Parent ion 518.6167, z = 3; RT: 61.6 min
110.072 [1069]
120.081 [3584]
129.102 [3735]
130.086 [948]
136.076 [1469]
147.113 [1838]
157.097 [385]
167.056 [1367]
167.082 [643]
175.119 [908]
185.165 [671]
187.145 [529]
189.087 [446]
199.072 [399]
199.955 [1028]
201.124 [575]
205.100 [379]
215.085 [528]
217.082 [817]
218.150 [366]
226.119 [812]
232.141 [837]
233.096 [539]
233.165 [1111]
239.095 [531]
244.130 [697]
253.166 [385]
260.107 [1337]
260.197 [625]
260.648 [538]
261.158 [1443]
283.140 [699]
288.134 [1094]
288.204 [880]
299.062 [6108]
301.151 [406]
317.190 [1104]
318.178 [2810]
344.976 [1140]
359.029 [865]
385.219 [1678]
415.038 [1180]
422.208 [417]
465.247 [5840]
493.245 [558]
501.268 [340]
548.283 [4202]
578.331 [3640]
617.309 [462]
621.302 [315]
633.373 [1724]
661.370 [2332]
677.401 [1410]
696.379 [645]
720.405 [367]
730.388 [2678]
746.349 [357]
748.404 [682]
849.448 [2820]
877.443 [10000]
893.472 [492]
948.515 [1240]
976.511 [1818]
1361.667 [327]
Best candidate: IRDYISEVIFGNK
Match confidence: 99%
PTMs: none | Chemical formula: C71H112N18O21 | Explained intensity: 67% | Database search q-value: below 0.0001 | Order not shown by the fragments: I1-D3
Explained peaks: imm F (120.081), y1-H2O (129.102), y1-NH3 (130.086), imm Y (136.076), y1 (147.113), int. SE-CO (189.087), int. SE-H2O (199.072), int. IS (201.124), int. FG (205.100), int. SE (217.082), y2-NH3 (244.130), b2-NH3 (253.166), y2 (261.158), y3-NH3 (301.151), y3 (318.178), b3 (385.219), y4 (465.247), b4 (548.283), y5 (578.331), a5 (633.373), b5 (661.370), y6 (677.401), a6 (720.405), b6-H2O (730.388), b6 (748.404), a7 (849.448), b7 (877.443), y8 (893.472), a8 (948.515), b8 (976.511)

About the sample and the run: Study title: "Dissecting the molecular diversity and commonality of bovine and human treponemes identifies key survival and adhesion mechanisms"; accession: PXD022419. Recorded for this sample: organism: Treponema phagedenis; material: cell pellet. The protease here was trypsin. These spectra were measured on Q Exactive.